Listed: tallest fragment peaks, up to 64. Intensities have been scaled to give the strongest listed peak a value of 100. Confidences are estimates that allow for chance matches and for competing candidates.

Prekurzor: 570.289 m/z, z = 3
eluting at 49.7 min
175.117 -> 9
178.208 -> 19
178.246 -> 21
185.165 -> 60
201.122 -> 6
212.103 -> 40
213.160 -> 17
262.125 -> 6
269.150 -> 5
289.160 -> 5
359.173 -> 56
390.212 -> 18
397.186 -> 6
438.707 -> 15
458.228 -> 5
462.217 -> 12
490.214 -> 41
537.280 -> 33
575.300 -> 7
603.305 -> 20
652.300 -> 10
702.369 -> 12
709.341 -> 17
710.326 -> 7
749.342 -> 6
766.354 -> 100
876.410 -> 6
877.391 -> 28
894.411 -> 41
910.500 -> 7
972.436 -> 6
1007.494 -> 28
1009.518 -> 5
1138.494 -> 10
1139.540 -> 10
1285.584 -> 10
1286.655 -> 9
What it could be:
1) VIPNFMIQGGDFTNR 99%
Mods: none; Monoisotopic mass: 1707.8403 Da; Share of listed intensity explained: 74%; Backbone bonds with an ion: 10 of 14; Measured neutral mass: 1707.845 Da
Fragment assignments:
175.117 -> 9 y1+
178.208 -> 19 none
178.246 -> 21 none
185.165 -> 60 a2+
201.122 -> 6 none
212.103 -> 40 int(PN)
213.160 -> 17 b2+
262.125 -> 6 none
269.150 -> 5 none
289.160 -> 5 y2+
359.173 -> 56 int(PNF)
390.212 -> 18 y3+
397.186 -> 6 none
438.707 -> 15 y8-H2O++
458.228 -> 5 none
462.217 -> 12 none
490.214 -> 41 int(PNFM)
537.280 -> 33 y4+
575.300 -> 7 none
603.305 -> 20 none
652.300 -> 10 y5+
702.369 -> 12 b6+
709.341 -> 17 none
710.326 -> 7 none
749.342 -> 6 none
766.354 -> 100 y7+
876.410 -> 6 y8-H2O+
877.391 -> 28 y8-NH3+
894.411 -> 41 y8+
910.500 -> 7 none
972.436 -> 6 none
1007.494 -> 28 y9+
1009.518 -> 5 none
1138.494 -> 10 none
1139.540 -> 10 none
1285.584 -> 10 y11+
1286.655 -> 9 none

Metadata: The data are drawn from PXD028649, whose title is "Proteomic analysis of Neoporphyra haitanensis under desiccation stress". This one is from Pyropia haitanensis. Recorded for this sample: material: thalli; treatment: hydrated (control). Digestion enzyme: trypsin. Spectra were recorded on Orbitrap Fusion Lumos using HCD fragmentation.